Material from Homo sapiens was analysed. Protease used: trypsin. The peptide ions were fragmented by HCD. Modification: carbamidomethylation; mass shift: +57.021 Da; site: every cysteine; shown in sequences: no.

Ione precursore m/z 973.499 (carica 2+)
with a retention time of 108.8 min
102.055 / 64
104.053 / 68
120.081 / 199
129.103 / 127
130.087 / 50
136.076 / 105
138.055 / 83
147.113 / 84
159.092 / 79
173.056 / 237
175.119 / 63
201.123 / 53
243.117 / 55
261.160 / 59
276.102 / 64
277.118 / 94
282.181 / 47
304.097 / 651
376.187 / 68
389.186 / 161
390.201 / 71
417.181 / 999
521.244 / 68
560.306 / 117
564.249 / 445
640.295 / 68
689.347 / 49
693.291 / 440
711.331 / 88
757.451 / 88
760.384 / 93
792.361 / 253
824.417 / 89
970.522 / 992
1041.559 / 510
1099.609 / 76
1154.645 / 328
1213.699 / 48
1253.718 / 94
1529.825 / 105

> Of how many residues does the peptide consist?
It contains 17 residues.

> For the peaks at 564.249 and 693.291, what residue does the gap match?
The gap comes to 129.042. The residue that fits is glutamate (E), residue mass 129.043.

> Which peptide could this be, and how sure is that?
1. [+43.0058]-EMIFEVLAPLAENDAIK: very high

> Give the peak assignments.
102.055,E immonium
104.053,M immonium
120.081,F immonium
129.103,y1-H2O
130.087,y1-NH3
147.113,y1
173.056,b1
261.160,internal-IF
276.102,a2
277.118,internal-FE
282.181,internal-LAP
304.097,b2
376.187,internal-FEV
389.186,a3
390.201,internal-IFE
417.181,b3
521.244,internal-MIFE
560.306,y5
564.249,b4
640.295,internal-PLAEND
689.347,y6
693.291,b5
760.384,y7
792.361,b6
970.522,y9
1041.559,y10
1154.645,y11
1253.718,y12
1529.825,y14

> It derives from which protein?
Rap1 GTPase-GDP dissociation stimulator 1 (RAP1GDS1, P52306), residues 242 to 258.

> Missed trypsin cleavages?
None.

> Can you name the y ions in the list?
y1, y5, y6, y7, y9, y10, y11, y12 and y14.